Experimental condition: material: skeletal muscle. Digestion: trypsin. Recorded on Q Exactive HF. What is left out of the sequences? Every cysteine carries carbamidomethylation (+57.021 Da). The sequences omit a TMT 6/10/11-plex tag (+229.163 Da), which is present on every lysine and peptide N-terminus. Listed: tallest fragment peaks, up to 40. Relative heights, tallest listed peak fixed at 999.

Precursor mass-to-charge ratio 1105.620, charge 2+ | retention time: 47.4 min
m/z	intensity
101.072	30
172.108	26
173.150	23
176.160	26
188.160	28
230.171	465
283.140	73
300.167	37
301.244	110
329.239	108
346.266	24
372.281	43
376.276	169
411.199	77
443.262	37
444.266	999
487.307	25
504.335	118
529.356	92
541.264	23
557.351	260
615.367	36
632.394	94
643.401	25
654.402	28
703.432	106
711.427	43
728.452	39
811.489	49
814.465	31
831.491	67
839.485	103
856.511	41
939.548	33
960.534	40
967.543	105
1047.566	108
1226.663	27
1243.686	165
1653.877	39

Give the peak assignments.
  444.266 b2
  230.171 cleaved tag
  557.351 b3
  376.276 y1
  1243.686 y9
  504.335 y2
  301.244 a1
  329.239 b1
  1047.566 y7
  703.432 y4
  967.543 b7
  839.485 b6
  632.394 y3
  529.356 a3
  411.199 internal-PGQQ
  283.140 internal-PGQ
  831.491 y5
  811.489 a6
  711.427 b5
  960.534 y6
  1653.877 y13
  615.367 y3-NH3
  939.548 a7
  814.465 y5-NH3
  101.072 Q immonium
  654.402 b4
  1226.663 y9-NH3
  487.307 y2-NH3
  541.264 internal-PVSEQ

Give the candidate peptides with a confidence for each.
VDLPGQQPVSEQAQQK (near certain, 99%)

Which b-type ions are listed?
b1, b2, b3, b4, b5, b6 and b7.

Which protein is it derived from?
Alpha-2-antiplasmin (Serpinf2, Q61247), residues 28 to 43.

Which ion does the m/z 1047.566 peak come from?
m/z 1047.566 is assigned as y7, that is, the last 7 residues (SEQAQQK), charge 1+.